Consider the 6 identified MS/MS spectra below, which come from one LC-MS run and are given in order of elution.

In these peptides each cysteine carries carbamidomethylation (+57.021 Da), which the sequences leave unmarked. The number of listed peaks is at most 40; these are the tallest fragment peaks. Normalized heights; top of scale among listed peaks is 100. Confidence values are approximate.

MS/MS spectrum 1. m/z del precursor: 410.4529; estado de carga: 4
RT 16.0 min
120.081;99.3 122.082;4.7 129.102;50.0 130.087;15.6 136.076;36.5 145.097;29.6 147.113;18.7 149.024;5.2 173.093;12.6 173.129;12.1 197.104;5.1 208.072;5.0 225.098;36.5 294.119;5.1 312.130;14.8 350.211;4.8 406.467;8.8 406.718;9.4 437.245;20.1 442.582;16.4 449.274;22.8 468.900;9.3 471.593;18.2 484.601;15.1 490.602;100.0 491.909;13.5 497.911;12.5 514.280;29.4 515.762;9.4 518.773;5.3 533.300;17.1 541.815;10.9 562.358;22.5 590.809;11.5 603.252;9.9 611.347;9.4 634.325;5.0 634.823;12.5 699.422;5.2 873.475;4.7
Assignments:
- 147.11: y1 +K
- 449.27: y4 +SSK
- 562.36: y5 +I
- 699.42: y6 +H
- 350.21: y6++
- 873.48: y8 +SS
- 437.25: y8++
- 518.77: y9++ +Y
- 590.81: y11++ +GS
- 634.33: y12++ +S
- 468.90: y13+++ +H
- 497.91: y14+++ +S
- 603.25: b6
- 129.10: y1-H2O
- 130.09: y1-NH3
- 197.10: internal SH-CO
- 225.10: internal SH
- 294.12: internal SHS-H2O
- 312.13: internal SHS
- 120.08: immonium F
- 136.08: immonium Y
Call: FSHSGSYSSHISSKK (very strong)

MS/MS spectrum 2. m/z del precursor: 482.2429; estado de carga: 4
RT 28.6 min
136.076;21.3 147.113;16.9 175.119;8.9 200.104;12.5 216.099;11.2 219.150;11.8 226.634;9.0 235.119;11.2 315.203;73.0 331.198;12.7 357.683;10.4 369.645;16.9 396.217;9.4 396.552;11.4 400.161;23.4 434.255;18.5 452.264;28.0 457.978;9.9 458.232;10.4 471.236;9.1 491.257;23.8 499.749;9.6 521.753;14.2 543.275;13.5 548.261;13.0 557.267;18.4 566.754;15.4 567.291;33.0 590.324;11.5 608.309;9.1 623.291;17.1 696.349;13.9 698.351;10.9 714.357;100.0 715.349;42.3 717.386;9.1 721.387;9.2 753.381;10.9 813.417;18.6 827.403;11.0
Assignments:
- 147.11: y1 +K
- 315.20: y3 +PA
- 452.26: y4 +H
- 226.63: y4++
- 567.29: y5 +D
- 714.36: y6 +F
- 357.68: y6++
- 813.42: y7 +V
- 471.24: y9++ +GA
- 499.75: y10++ +G
- 698.35: b6
- 827.40: b7 +E
- 521.75: b10++ +TGG
- 557.27: b11++ +A
- 696.35: y6-H2O
- 548.26: b11-H2O++
- 216.10: internal TGG
- 235.12: internal HP
- 400.16: internal FDH
Call: [+43.0058]-KRGPSEETGGAVFDHPAK (very strong)

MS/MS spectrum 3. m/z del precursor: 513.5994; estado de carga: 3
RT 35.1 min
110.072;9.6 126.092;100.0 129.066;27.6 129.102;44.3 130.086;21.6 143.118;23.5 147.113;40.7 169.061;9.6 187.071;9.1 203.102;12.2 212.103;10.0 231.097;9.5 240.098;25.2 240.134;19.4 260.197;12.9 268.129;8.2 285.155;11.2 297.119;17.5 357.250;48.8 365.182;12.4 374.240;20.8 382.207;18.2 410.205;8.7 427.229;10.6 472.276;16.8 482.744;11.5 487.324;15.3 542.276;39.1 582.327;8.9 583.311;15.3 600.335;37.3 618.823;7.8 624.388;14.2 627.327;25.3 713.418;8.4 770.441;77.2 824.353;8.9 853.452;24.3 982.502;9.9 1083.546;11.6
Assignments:
- 147.11: y1 +K
- 260.20: y2 +L
- 374.24: y3 +N
- 487.32: y4 +I
- 624.39: y5 +H
- 853.45: y7 +ND
- 427.23: y7++
- 982.50: y8 +E
- 1083.55: y9 +T
- 542.28: y9++
- 627.33: y10++ +K[+42.0106]
- 187.07: b2 +EG
- 129.10: y1-H2O
- 130.09: y1-NH3
- 482.74: y8-H2O++
- 169.06: b2-H2O
- 268.13: b3-H2O
- 110.07: immonium H
- 126.09: immonium K(ac)-NH3
- 143.12: immonium K(ac)
Call: EGVK[+42.0106]TENDHINLK (strong)

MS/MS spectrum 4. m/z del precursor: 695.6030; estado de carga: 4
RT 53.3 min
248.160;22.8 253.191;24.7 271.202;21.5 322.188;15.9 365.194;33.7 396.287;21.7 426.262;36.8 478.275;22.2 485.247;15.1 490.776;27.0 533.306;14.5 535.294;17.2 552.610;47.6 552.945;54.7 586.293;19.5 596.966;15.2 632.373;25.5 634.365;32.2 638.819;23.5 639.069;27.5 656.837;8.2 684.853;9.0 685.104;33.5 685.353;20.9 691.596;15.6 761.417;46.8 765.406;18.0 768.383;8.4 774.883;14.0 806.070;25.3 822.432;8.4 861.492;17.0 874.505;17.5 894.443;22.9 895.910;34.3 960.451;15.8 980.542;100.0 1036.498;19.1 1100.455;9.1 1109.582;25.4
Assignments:
- 248.16: y2 +TK
- 533.31: y4 +RE
- 632.37: y5 +V
- 761.42: y6 +E
- 874.51: y7 +L
- 895.91: y15++
- 638.82: y22++++
- 365.19: b3 +[+43.0058]-LAH
- 478.28: b4 +L
- 535.29: b5 +G
- 634.37: b6 +V
- 861.49: b8 +QV
- 774.88: b14++
- 322.19: internal AHL
- 639.07: y22++++ 13C
Call: [+43.0058]-LAHLGVQVKGEDEEENNLEVRETK (very strong)

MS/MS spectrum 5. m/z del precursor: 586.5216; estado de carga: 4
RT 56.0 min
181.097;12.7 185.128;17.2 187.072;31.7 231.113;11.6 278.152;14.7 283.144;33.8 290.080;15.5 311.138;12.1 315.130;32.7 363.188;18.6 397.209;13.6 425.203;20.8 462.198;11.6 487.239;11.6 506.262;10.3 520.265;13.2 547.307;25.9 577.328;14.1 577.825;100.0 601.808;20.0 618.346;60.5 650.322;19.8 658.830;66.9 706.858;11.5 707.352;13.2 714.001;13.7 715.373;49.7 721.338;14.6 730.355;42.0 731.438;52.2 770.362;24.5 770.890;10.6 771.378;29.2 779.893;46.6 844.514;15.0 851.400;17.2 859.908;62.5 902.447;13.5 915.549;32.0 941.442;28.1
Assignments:
- 278.15: y2 +MK
- 770.36: y7
- 601.81: y10++ +YRL
- 658.83: y11++ +N
- 715.37: y12++ +L
- 779.89: y13++ +E
- 520.27: y13+++
- 859.91: y14++ +C
- 941.44: y15++ +Y
- 187.07: b2 +DA
- 315.13: b3 +Q
- 462.20: b4 +F
- 650.32: y11-NH3++
- 706.86: y12-NH3++
- 770.89: y13-H2O++
- 771.38: y13-NH3++
- 851.40: y14-NH3++
- 283.14: internal FY-CO
- 290.08: internal CE
- 311.14: internal FY
Call: DAQFYCELNYRLPSGNHMK (very strong)

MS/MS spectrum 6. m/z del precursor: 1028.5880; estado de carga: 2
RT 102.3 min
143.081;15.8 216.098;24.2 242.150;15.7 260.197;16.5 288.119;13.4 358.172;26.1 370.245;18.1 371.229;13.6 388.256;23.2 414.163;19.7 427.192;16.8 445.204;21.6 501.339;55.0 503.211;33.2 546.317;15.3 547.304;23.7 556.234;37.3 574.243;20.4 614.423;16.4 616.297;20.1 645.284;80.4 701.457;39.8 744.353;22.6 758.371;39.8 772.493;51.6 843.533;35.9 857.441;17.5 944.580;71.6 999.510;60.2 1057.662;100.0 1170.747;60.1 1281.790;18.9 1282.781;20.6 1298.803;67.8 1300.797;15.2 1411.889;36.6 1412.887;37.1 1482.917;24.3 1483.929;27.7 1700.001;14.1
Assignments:
- 260.20: y2 +IK
- 388.26: y3 +Q
- 501.34: y4 +L
- 614.42: y5 +I
- 701.46: y6 +S
- 772.49: y7 +A
- 843.53: y8 +A
- 944.58: y9 +T
- 1057.66: y10 +L
- 1170.75: y11 +I
- 1298.80: y12 +Q
- 1411.89: y13 +L
- 1482.92: y14 +A
- 143.08: b1 +[+43.0058]-V
- 358.17: b3 +SQ
- 445.20: b4 +S
- 574.24: b5 +E
- 645.28: b6 +A
- 758.37: b7 +L
- 999.51: b9 +QI
- 370.25: y3-H2O
- 371.23: y3-NH3
- 427.19: b4-H2O
- 556.23: b5-H2O
- 216.10: internal SQ
- 242.15: internal LQ
- 288.12: internal SEA
- 1412.89: y13 13C
- 1483.93: y14 13C
Call: [+43.0058]-VSQSEALQILTAASILQIK (very strong)

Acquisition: This sample is of Homo sapiens origin. The digest was prepared with trypsin. For these spectra the fragmentation method was HCD.